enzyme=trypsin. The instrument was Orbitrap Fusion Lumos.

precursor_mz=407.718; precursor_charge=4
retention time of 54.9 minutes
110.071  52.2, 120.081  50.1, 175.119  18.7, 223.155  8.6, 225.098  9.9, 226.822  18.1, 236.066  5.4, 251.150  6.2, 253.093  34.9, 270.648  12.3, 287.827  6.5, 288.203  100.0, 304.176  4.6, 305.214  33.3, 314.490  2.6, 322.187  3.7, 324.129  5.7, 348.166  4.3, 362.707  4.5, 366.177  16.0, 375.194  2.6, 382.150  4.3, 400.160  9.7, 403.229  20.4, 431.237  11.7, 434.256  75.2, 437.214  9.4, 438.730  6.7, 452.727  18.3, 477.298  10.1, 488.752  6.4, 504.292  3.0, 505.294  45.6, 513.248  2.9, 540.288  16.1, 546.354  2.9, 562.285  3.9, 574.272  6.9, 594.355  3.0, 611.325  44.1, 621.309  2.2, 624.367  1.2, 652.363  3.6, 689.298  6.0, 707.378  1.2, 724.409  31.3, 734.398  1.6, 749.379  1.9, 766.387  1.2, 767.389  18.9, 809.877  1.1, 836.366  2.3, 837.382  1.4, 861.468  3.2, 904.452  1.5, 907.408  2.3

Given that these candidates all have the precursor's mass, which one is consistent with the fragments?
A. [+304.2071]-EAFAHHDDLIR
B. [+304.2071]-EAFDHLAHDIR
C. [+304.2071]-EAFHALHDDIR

Candidate B.

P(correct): 99%
What each peak is: {"Imm-H": 110.071, "Imm-F": 120.081, "y(1)": 175.119, "int(HL-CO)": 223.155, "int(DH-CO)": 225.098, "int(HL)": 251.150, "int(DH)": 253.093, "y(4)(2+)": 270.648, "y(7)(3+)": 287.827, "y(2)": 288.203, "intact tag": 305.214, "int(HLA)": 322.187, "int(AHD)": 324.129, "y(6)(2+)": 362.707, "int(DHL)": 366.177, "y(9)(3+)": 375.194, "int(FDH)": 400.160, "y(3)": 403.229, "y(7)(2+)": 431.237, "b(1)": 434.256, "int(DHLA)": 437.214, "b(5)(2+)": 452.727, "a(2)": 477.298, "y(8)(2+)": 488.752, "b(2)": 505.294, "int(FDHL)": 513.248, "y(4)": 540.288, "y(9)(2+)": 562.285, "y(5)": 611.325, "a(3)": 624.367, "b(3)": 652.363, "y(6)-NH3": 707.378, "y(6)": 724.409, "b(4)-H2O": 749.379, "b(4)": 767.389, "y(7)": 861.468, "b(5)": 904.452}